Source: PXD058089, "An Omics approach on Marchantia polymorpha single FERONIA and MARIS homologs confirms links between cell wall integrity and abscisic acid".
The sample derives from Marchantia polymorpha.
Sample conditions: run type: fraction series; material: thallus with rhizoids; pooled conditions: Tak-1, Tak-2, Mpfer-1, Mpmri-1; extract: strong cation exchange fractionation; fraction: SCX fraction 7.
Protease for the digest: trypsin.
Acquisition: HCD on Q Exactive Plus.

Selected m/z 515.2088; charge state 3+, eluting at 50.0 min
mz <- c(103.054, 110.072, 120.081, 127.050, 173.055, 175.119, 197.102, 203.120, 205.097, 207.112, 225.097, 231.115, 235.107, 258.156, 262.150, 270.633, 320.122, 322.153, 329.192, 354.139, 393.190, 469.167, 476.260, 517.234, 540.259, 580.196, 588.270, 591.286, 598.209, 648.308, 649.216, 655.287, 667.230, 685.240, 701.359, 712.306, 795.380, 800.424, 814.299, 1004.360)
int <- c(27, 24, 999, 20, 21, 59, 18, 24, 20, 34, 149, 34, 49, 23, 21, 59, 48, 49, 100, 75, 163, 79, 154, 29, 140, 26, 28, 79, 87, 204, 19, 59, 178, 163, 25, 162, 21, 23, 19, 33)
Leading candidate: SHEDESFGDFAM[Oxidation]R (0.99)
Formula: C64H90N18O25S
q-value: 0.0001
Neutral mass: 1542.605 Da
Residues whose order the peaks leave open: S1-H2
Ion assignments: 110.072: immonium H, 120.081: immonium F, 173.055: internal-GD, 175.119: y1+, 197.102: y3++, 205.097: internal-FG, 207.112: internal-SF-CO, 225.097: b2+, 235.107: internal-SF, 258.156: y2-CH4SO+, 270.633: y4++, 320.122: internal-FGD, 322.153: y2+, 329.192: y3-CH4SO+, 354.139: b3+, 393.190: y3+, 469.167: b4+, 476.260: y4-CH4SO+, 540.259: y4+, 580.196: b5-H2O+, 591.286: y5-CH4SO+, 598.209: b5+, 648.308: y6-CH4SO+, 655.287: y5+, 667.230: b6-H2O+, 685.240: b6+, 712.306: y6+, 795.380: y7-CH4SO+, 814.299: b7-H2O+, 1004.360: b9+